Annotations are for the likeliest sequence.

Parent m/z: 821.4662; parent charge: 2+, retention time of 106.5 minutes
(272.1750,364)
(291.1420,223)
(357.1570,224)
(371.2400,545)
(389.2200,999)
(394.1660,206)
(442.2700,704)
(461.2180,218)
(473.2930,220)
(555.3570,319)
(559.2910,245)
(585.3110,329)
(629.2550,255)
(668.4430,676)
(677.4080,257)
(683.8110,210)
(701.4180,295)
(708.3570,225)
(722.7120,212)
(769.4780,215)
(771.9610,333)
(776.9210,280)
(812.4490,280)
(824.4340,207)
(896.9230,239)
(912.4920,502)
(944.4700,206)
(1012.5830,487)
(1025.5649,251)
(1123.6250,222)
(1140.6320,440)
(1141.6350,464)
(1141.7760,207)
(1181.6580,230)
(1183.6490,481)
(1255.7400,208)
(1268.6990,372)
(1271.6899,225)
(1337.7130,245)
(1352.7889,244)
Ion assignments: 272.1750: y2 | 371.2400: y3 | 389.2200: b3 | 442.2700: y4 | 555.3570: y5 | 668.4430: y6 | 769.4780: y7 | 812.4490: precursor-H2O^2 | 1012.5830: y9 | 1123.6250: y10-NH3 | 1140.6320: y10 | 1141.6350: y10 iso1 | 1183.6490: b10-NH3 | 1271.6899: b11 | 1352.7889: y12
Best hit: VW(+3.99)VLQDQTLIAVPR
Probability: 0.90
Other candidates: none close
Elemental formula: C75H124N20O21; Theoretical neutral mass: 1640.9250 Da; Share of listed intensity explained: 51%; Cleavages seen: 10 of 13; Protein match: Interleukin-36 alpha (IL36A, Q9UHA7); Protein positions: 22-35

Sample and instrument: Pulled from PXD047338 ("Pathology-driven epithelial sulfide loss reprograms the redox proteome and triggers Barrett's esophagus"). Sample from Homo sapiens. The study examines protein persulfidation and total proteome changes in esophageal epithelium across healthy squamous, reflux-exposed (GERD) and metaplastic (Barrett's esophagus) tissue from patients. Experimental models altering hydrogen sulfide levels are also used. Recorded for this sample: material: esophageal biopsy. Enzymatic digestion was performed using trypsin. Spectrometer: timsTOF Pro 2.